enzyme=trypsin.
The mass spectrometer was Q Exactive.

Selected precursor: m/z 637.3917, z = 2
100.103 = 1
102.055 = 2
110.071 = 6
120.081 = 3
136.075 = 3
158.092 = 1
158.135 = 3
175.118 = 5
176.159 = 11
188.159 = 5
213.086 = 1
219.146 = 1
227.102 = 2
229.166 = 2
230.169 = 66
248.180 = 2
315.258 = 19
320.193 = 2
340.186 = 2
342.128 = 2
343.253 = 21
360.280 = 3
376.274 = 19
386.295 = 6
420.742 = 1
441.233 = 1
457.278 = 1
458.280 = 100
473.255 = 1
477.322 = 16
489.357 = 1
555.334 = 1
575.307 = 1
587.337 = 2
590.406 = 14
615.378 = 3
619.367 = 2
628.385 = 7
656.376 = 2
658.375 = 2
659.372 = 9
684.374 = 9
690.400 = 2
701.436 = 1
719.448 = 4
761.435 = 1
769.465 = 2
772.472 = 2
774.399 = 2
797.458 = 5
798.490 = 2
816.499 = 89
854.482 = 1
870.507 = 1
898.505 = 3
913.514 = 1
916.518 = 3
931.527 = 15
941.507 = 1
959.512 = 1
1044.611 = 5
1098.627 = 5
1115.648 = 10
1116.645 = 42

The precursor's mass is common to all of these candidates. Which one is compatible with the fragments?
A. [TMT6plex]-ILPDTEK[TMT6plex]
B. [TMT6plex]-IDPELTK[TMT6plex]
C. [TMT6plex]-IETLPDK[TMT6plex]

[TMT6plex]-IDPELTK[TMT6plex], candidate B.

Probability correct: 99%
Assignments:
| m/z | ion |
|---|---|
| 102.06 | imm(E) |
| 213.09 | internal DP |
| 227.10 | internal PE |
| 230.17 | tag ion |
| 315.26 | a1 |
| 340.19 | internal PEL |
| 342.13 | internal DPE |
| 343.25 | b1 |
| 376.27 | y1 |
| 441.23 | internal PELT |
| 458.28 | b2 |
| 477.32 | y2 |
| 555.33 | b3 |
| 590.41 | y3 |
| 628.39 | parent-H2O^2 |
| 656.38 | a4 |
| 684.37 | b4 |
| 701.44 | y4-H2O |
| 719.45 | y4 |
| 769.47 | a5 |
| 797.46 | b5 |
| 798.49 | y5-H2O |
| 816.50 | y5 |
| 870.51 | a6 |
| 898.51 | b6 |
| 913.51 | y6-H2O |
| 931.53 | y6 |